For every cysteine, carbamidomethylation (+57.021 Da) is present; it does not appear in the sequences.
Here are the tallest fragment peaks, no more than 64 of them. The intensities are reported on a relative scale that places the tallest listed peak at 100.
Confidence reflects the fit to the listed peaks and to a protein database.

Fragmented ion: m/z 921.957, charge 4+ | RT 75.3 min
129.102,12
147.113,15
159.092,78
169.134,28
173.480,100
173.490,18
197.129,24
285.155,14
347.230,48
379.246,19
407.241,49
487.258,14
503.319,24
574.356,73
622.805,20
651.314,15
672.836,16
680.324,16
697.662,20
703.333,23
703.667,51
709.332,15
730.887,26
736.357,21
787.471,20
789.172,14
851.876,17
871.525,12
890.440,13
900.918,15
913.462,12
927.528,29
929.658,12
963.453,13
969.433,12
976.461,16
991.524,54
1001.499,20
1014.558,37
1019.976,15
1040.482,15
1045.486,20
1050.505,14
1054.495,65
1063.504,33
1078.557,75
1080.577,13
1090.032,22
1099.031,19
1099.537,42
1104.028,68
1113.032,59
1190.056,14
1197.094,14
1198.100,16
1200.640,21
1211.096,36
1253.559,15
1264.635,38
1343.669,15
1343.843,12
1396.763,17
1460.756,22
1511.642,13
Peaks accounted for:
159.092 immonium W
1078.557 y(11)+
574.356 y(6)+
1104.028 b(21)-H2O++
1054.495 b(20)-H2O++
1113.032 b(21)++
991.524 y(10)+
407.241 b(4)+
347.230 y(3)+
1264.635 y(12)+
1014.558 y(11)-CH4SO+
1211.096 b(23)++
1063.504 b(20)++
927.528 y(10)-CH4SO+
169.134 internal VP-CO
730.887 y(14)++
503.319 y(5)+
197.129 internal VP
1460.756 y(14)+
1200.640 y(12)-CH4SO+
622.805 b(11)++
1001.499 b(9)+
787.471 y(8)+
379.246 a(4)+
1396.763 y(14)-CH4SO+
976.461 b(18)++
680.324 b(19)+++
651.314 b(18)+++
709.332 b(20)+++
1019.976 b(19)++
147.113 y(1)+
1343.669 b(12)+
487.258 y(10)-H2O++
285.155 internal NVA
890.440 b(16)++
129.102 y(1)-H2O+
Best match: LGVHPLSCHGWVLGEHGDSSVPVWSGM[Oxidation]NVAGVSLK
P(correct): 99%
PTMs: oxidation on M27
Formula: C163H250N46O48S2
Explained intensity: 66%
Bonds covered: 17 of 34
Taxon: Homo sapiens
Observed mass: 3683.799 Da
Residues the ladder does not order: L1-H4, P5-H9, G10-W11, L13-H16, G17-D18, P22-V23, G26-M27, N28-V29, G31-V32, S33-L34

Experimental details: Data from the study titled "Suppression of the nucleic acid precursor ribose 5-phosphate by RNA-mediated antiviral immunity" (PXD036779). The sample analysed here came from Homo sapiens. Recorded for this sample: strain: HEK293 (PKR suppressed); material: cells; time: 48 h after transfection; extract: GFP-Trap pull-down, tryptic digest. The enzyme used for digestion was trypsin. Measurements were performed with Orbitrap Fusion as the instrument.